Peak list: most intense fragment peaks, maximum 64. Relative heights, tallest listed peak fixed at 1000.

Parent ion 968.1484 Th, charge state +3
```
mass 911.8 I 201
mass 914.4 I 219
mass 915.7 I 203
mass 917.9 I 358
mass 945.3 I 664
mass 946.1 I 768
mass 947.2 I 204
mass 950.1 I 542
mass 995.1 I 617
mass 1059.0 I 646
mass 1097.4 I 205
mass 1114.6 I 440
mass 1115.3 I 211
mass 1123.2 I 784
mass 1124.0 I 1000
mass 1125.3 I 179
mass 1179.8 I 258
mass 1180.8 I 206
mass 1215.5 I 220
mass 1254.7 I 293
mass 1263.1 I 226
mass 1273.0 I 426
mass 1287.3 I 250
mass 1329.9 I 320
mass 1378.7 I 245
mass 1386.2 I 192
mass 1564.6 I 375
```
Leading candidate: MILDAIEQVGGIYLVTADHGNAEDMVK [very strong]
Modified residues: none
Molecular formula: C126H204N32O42S2
Matched intensity: 54%
Bond coverage: 12 of 26
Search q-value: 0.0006
Source protein: phosphoglycerate mutase (2,3-diphosphoglycerate-independent) (Os05g0482700, B9FKT5)
Location: 454-480
Organism: Oryza sativa
Precursor neutral mass: 2901.423 Da
Assignments:
m/z 914.4: b8
m/z 945.3: y18++
m/z 995.1: y19++
m/z 1059.0: y20++
m/z 1115.3: y10
m/z 1124.0: y21++
m/z 1179.8: y22++
m/z 1215.5: y23++
m/z 1254.7: b24-H2O++
m/z 1273.0: y24++
m/z 1287.3: y12
m/z 1329.9: y25++
m/z 1378.7: b26++
m/z 1386.2: y26++

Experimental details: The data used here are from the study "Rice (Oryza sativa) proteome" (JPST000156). The sample material stems from Oryza sativa. Conditions of this sample: material: undifferentiated cultured cells; extract: tryptic digest. Protein cleavage by trypsin. The instrument was LTQ Orbitrap. Expect fragment mass errors of up to 0.5 m/z.